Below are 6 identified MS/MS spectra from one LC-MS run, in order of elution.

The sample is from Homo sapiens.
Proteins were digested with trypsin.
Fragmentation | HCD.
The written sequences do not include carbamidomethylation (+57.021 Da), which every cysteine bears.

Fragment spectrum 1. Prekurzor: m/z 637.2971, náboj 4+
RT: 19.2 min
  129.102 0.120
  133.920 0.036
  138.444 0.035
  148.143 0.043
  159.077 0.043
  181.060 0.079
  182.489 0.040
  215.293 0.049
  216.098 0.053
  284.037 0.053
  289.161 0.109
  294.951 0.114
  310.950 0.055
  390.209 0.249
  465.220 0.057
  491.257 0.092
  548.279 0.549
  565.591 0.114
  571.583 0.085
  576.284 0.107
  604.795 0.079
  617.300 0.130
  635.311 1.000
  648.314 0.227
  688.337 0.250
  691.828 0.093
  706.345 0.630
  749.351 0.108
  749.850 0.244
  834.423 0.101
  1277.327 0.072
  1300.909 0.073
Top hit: KVKHLDGEEDGSSDQSQASGTTGGR
Reliability: 0.99
Modifications: none
Formula: C100H164N34O44
Precursor error: -1.9 ppm
Cleavages seen: 12 of 24
From protein: Melanoma-associated antigen D2 (MAGED2, Q9UNF1)
Location: 179-203
Interpreted peaks: 159.08 AS internal | 216.10 QS internal | 289.16 y3 | 390.21 y4 | 491.26 y5 | 548.28 y6 | 576.28 b10²⁺ | 604.80 b11²⁺ | 617.30 y7-H2O | 635.31 y7 | 648.31 b12²⁺ | 688.34 y8-H2O | 691.83 b13²⁺ | 706.35 y8 | 749.35 b14²⁺ | 834.42 y9

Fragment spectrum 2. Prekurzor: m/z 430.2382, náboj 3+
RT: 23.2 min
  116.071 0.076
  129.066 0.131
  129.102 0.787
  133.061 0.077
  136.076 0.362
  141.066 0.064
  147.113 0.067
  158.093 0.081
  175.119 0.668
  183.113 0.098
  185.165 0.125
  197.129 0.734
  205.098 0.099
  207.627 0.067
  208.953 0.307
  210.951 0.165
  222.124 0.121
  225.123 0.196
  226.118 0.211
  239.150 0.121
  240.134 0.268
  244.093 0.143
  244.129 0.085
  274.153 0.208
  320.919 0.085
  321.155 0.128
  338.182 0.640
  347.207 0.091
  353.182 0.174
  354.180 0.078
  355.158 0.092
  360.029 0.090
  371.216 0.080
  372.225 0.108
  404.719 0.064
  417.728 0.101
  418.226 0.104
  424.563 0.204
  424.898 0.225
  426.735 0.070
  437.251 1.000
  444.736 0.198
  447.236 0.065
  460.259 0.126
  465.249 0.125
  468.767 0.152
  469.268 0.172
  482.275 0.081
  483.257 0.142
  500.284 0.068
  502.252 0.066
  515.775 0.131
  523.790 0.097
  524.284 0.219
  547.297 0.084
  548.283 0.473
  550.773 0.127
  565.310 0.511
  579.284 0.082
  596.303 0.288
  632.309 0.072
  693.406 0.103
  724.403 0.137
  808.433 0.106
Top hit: [Gln->pyro-Glu]-QLQKDKQVYR
Reliability: 0.99
Modifications: cyclisation to pyroglutamate on the N-terminus
Formula: C57H93N17O17
Precursor error: -0.6 ppm
Cleavages seen: 8 of 9
From protein: Guanine nucleotide-binding protein G(s) subunit alpha isoforms short (GNAS, P63092)
Location: 29-38
Interpreted peaks: 136.08 Y immonium | 158.09 y1-NH3 | 175.12 y1 | 197.13 a2 | 225.12 b2 | 244.13 KD internal | 321.16 y2-NH3 | 338.18 y2 | 347.21 y5²⁺ | 353.18 b3 | 372.23 KDK internal | 404.72 y6²⁺ | 417.73 b7-H2O²⁺ | 418.23 b7-H2O²⁺ M+1 | 424.56 precursor-NH3³⁺ | 424.90 precursor-NH3³⁺ M+1 | 426.74 b7²⁺ | 437.25 y3 | 468.77 y7²⁺ | 469.27 y7²⁺ M+1 | 500.28 QKDK internal | 523.79 y8-H2O²⁺ | 524.28 y8-NH3²⁺ | 547.30 y4-H2O | 548.28 y4-NH3 | 565.31 y4 | 579.28 b5-NH3 | 596.30 b5 | 693.41 y5 | 724.40 b6 | 808.43 y6

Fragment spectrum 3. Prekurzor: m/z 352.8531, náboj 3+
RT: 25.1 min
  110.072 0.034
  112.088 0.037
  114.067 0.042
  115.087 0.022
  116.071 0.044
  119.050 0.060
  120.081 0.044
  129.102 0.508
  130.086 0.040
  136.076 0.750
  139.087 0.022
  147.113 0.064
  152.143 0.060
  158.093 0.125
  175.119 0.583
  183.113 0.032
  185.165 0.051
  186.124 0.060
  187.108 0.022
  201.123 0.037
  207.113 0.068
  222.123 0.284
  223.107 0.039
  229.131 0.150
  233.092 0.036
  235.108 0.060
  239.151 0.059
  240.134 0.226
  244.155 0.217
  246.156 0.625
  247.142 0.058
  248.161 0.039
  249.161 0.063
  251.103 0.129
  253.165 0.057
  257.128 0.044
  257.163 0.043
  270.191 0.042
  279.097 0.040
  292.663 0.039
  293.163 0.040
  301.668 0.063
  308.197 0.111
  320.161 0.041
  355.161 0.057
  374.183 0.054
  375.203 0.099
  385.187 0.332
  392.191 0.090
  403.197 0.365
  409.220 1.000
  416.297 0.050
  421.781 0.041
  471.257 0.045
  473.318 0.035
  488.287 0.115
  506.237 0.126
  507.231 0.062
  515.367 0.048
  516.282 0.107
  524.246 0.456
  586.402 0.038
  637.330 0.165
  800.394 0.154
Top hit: QKYLDYAR
Reliability: 0.99
Modifications: none
Formula: C48H73N13O14
Precursor error: -2.4 ppm
Cleavages seen: 6 of 7
From protein: Melanoma-associated antigen D2 (MAGED2, Q9UNF1)
Location: 423-430
Interpreted peaks: 112.09 R-NH3 immonium | 136.08 Y immonium | 158.09 y1-NH3 | 175.12 y1 | 207.11 YA-CO internal | 229.13 y2-NH3 | 235.11 YA internal | 239.15 b2-H2O | 240.13 b2-NH3 | 246.16 y2 | 251.10 DY-CO internal | 257.16 b2 | 279.10 DY internal | 392.19 y3-NH3 | 403.20 b3-NH3 | 409.22 y3 | 506.24 y4-H2O | 516.28 b4-NH3 | 524.25 y4 | 637.33 y5 | 800.39 y6

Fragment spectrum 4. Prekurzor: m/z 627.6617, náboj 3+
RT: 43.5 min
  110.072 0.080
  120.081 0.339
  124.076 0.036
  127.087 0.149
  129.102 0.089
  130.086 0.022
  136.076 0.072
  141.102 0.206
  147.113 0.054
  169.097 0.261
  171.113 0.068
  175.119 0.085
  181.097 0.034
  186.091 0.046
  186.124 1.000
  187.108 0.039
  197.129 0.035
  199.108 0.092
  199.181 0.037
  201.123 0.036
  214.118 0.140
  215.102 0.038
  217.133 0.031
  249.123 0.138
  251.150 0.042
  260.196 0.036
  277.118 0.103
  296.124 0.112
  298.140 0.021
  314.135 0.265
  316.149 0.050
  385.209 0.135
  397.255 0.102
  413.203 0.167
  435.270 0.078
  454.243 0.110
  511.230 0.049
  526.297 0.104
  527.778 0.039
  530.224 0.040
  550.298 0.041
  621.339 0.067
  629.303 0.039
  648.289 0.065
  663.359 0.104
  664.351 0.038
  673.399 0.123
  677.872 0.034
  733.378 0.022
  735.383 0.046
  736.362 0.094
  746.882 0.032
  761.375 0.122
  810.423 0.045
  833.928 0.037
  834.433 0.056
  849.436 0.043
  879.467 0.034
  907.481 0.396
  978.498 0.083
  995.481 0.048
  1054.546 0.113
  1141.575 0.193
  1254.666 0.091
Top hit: NVPTDVLSFPFHEHLK picked at isotope +1
Reliability: 0.90
Modifications: none
Formula: C88H130N22O24
Cleavages seen: 11 of 15
From protein: Endoribonuclease YbeY (YBEY, P58557)
Location: 58-73
Interpreted peaks: 110.07 H immonium | 120.08 F immonium | 129.10 y1-H2O | 130.09 y1-NH3 | 147.11 y1 | 171.11 PT-CO internal | 181.10 PT-H2O internal | 186.12 a2 | 187.11 DV-CO internal | 197.13 VP internal | 199.11 PT internal | 201.12 LS internal | 214.12 b2 | 215.10 DV internal | 251.15 HL internal | 260.20 y2 | 296.12 PTD-H2O internal | 298.14 TDV-H2O internal | 314.14 PTD internal | 316.15 TDV internal | 397.26 y3 | 413.20 VPTD internal | 454.24 y7²⁺ | 511.23 PFHE internal | 526.30 y4 | 527.78 y8²⁺ | 648.29 PFHEH internal | 663.36 y5 | 761.38 PFHEHL internal | 810.42 y6 | 833.93 y14²⁺ | 834.43 y14²⁺ M+1 | 907.48 y7 | 1054.55 y8 | 1141.58 y9 | 1254.67 y10

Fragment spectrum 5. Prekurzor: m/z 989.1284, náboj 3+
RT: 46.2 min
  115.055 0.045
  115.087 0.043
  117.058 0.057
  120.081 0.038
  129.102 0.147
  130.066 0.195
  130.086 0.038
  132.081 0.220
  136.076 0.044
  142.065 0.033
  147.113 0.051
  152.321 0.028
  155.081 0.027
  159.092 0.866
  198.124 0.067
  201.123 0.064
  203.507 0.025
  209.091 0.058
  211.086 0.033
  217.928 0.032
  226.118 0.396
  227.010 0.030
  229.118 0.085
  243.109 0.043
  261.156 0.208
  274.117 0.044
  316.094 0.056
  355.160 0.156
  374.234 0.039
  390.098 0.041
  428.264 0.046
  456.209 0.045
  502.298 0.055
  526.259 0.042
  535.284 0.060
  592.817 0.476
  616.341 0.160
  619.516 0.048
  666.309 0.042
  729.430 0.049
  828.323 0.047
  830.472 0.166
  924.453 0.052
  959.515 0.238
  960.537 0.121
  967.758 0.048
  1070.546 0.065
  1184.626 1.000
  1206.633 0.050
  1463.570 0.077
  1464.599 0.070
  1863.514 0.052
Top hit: VEMGTSSQNDVDMSWIPQETLNQINK picked at isotope +1
Reliability: 0.90
Modifications: none
Formula: C124H198N34O46S2
Cleavages seen: 9 of 25
From protein: Translocon-associated protein subunit alpha (SSR1, P43307)
Location: 241-266
Interpreted peaks: 129.10 y1-H2O | 130.09 y1-NH3 | 147.11 y1 | 159.09 W immonium | 198.12 PQ-CO internal | 201.12 a2 | 226.12 PQ internal | 229.12 b2 | 243.11 QN internal | 261.16 y2 | 274.12 SW internal | 355.16 PQE internal | 456.21 PQET internal | 502.30 y4 | 535.28 y9-H2O²⁺ | 592.82 y10²⁺ | 616.34 y5 | 729.43 y6 | 830.47 y7 | 959.52 y8 | 1070.55 y9-NH3 | 1184.63 y10 | 1463.57 b14-H2O

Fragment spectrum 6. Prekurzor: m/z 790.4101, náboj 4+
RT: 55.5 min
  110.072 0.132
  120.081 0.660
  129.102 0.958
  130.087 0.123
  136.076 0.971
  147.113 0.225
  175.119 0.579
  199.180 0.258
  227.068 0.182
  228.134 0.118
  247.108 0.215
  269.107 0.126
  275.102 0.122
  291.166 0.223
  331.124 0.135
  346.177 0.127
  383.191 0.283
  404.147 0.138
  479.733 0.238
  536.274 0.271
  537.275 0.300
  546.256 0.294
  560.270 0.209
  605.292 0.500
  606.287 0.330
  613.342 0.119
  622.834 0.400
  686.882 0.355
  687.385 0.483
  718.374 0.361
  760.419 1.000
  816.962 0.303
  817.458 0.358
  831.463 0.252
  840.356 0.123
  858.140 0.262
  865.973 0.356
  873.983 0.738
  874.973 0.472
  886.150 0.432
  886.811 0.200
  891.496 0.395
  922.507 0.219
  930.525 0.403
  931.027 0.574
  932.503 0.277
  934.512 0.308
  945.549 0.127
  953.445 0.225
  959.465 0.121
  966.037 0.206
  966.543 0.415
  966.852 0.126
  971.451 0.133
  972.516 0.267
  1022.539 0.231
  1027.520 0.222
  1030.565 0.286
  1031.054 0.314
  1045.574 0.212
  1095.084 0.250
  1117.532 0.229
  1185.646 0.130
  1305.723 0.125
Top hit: EDNQTNRLQEALNLFKSIWNNRWLR
Reliability: 0.90
Modifications: none
Formula: C139H216N44O41
Precursor error: -1.8 ppm
Cleavages seen: 11 of 24
From protein: Guanine nucleotide-binding protein G(s) subunit alpha isoforms short (GNAS, P63092)
Location: 259-283
Interpreted peaks: 120.08 F immonium | 175.12 y1 | 227.07 b2-H2O | 331.12 a3 | 622.83 y9²⁺ | 686.88 y10²⁺ | 687.39 y16³⁺ | 760.42 y11²⁺ | 816.96 y12²⁺ | 817.46 y12²⁺ M+1 | 840.36 b7-H2O | 873.98 y13²⁺ | 891.50 y21³⁺ | 930.53 y14²⁺ | 931.03 y14²⁺ M+1 | 953.45 b8-H2O | 966.04 y15²⁺ | 966.54 y15²⁺ M+1 | 971.45 b8 | 1027.52 y7-NH3 | 1030.57 y16²⁺